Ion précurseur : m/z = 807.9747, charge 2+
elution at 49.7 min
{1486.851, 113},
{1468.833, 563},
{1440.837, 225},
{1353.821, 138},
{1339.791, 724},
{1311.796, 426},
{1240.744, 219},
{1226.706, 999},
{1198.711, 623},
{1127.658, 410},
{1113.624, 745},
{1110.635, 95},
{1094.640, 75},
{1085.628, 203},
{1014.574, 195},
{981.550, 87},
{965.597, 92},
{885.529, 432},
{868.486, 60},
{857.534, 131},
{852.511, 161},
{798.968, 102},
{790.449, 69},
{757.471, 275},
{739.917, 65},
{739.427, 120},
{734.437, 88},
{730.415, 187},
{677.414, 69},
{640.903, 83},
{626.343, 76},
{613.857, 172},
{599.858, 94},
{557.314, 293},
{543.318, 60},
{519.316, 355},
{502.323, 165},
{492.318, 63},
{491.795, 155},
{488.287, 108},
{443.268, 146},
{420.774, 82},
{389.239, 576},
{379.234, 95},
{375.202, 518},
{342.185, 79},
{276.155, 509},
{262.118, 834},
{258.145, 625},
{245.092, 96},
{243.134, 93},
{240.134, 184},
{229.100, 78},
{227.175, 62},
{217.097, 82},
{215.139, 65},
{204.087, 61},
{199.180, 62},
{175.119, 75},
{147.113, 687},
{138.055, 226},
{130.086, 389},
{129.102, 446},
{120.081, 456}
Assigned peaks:
* 147.11 = y1
* 276.16 = y2
* 389.24 = y3
* 502.32 = y4
* 730.42 = y6
* 1014.57 = y8
* 1127.66 = y9
* 1240.74 = y10
* 1353.82 = y11
* 677.41 = y11(2+)
* 734.44 = y12(2+)
* 262.12 = b2
* 375.20 = b3
* 488.29 = b4
* 757.47 = b6
* 885.53 = b7
* 443.27 = b7(2+)
* 491.80 = b8(2+)
* 1113.62 = b9
* 557.31 = b9(2+)
* 1226.71 = b10
* 613.86 = b10(2+)
* 1339.79 = b11
* 1468.83 = b12
* 129.10 = y1-H2O
* 130.09 = y1-NH3
* 258.15 = y2-H2O
* 1110.64 = y9-NH3
* 245.09 = b2-NH3
* 857.53 = a7
* 1085.63 = a9
* 1198.71 = a10
* 1311.80 = a11
* 1440.84 = a12
* 798.97 = prec-H2O(2+)
* 199.18 = internal-LI-CO
* 215.14 = internal-LE-CO
* 227.18 = internal-LI
* 229.10 = internal-PM
* 243.13 = internal-LE
* 342.19 = internal-PMI
* 120.08 = immonium F
Proposed peptides: {"FNLILRQPMILEK": 0.99}
PTMs: none
Elemental formula: C75H127N19O18S
Explained intensity: 85%
Backbone bonds with an ion: 12 of 12
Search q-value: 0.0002
Measured neutral mass: 1613.935 Da
Order not fixed by the main ion series: none

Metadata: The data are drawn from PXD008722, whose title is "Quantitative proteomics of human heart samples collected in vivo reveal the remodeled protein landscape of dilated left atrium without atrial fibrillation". This sample is of Homo sapiens origin. Conditions of this sample: material: right atrium biopsy; clinical group: mitral valve regurgitation; fraction: 6. The protein sample was treated with trypsin for digestion. Instrument: Q Exactive; fragmentation: HCD.